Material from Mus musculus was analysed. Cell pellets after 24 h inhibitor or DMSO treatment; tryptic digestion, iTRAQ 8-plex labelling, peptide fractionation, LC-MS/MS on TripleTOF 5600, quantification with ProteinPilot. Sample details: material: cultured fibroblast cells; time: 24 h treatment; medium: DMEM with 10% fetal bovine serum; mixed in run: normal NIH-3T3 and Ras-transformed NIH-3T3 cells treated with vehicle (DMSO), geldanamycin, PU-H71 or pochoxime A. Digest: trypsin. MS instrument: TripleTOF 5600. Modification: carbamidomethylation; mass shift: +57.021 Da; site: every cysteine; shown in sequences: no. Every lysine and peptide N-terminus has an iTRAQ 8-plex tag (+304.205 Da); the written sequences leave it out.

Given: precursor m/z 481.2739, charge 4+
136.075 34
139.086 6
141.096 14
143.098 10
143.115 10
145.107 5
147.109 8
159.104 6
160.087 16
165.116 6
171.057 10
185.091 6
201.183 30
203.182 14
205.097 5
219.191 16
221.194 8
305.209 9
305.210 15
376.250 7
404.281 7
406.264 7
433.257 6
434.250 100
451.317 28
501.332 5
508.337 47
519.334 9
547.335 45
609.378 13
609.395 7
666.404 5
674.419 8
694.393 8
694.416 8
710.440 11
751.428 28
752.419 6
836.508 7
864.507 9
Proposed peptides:
* EIFGLYGQTTGK	99%
Molecular formula: C74[13C]14H140N20[15N]2O25
Monoisotopic mass: 1921.0770 Da
Explained intensity: 58%
Cleavages seen: 9 of 11
Protein: small monomeric GTPase (Sar1a, Q99JZ4)
Protein's organism: Mus musculus
Fragment matches: Y immonium (136.075); FG internal (205.097); cleaved tag (305.210); a1 (406.264); b1 (434.250); y1 (451.317); y2 (508.337); b2 (547.335); y3 (609.395); a3 (666.404); b3 (694.416); y4 (710.440); b4 (751.428); b5 (864.507)